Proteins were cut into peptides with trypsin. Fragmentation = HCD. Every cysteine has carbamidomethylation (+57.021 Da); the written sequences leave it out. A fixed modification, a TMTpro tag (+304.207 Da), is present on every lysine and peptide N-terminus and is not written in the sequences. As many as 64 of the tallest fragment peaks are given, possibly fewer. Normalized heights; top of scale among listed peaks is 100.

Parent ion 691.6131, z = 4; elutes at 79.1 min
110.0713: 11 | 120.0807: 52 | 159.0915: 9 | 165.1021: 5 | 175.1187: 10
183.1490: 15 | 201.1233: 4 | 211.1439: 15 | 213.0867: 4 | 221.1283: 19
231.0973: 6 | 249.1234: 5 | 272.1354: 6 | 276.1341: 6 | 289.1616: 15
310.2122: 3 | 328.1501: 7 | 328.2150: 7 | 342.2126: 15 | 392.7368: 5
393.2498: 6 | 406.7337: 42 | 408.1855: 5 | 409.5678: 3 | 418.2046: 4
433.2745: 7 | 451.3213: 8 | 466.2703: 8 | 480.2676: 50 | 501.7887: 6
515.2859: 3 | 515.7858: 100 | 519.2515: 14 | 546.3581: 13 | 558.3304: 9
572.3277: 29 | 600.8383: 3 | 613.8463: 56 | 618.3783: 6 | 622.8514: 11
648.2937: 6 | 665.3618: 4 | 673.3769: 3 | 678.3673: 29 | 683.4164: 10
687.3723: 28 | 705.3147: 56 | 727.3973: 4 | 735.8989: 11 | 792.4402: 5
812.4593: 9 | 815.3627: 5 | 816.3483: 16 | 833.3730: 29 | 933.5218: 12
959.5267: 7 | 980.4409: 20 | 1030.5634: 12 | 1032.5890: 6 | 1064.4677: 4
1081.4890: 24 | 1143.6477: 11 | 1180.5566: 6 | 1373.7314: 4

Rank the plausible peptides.
QLHEFAITEPLVTFQGETENR
How sure: very high

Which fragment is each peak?
y1 175.1187, y2 289.1616, y3 418.2046, y4 519.2515, y5 648.2937, y6 705.3147, y7 833.3730, y8 980.4409, y9 1081.4890, y10 1180.5566, b1 433.2745, b2 546.3581, b3 683.4164, b3++ 342.2126, b4 812.4593, b4++ 406.7337, b5 959.5267, b5++ 480.2676, b6 1030.5634, b6++ 515.7858, b7 1143.6477, b7++ 572.3277, b8++ 622.8514, b9 1373.7314, b9++ 687.3723, b10++ 735.8989, b11++ 792.4402, y2-NH3 272.1354, y7-H2O 815.3627, y7-NH3 816.3483, y7-H2O++ 408.1855, y9-NH3 1064.4677, b8-H2O++ 613.8463, b9-H2O++ 678.3673, int(PL-CO) 183.1490, int(VT) 201.1233, int(PL) 211.1439, int(TE-H2O) 213.0867, int(TF-CO) 221.1283, int(TE) 231.0973, int(TF) 249.1234, int(FQ) 276.1341, int(PLV) 310.2122, int(TEP) 328.1501, int(PLVTF) 558.3304, imm H 110.0713, imm F 120.0807

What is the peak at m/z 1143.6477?
The ion at m/z 1143.6477 is b7, corresponding to the first 7 residues (QLHEFAI), charge 1+.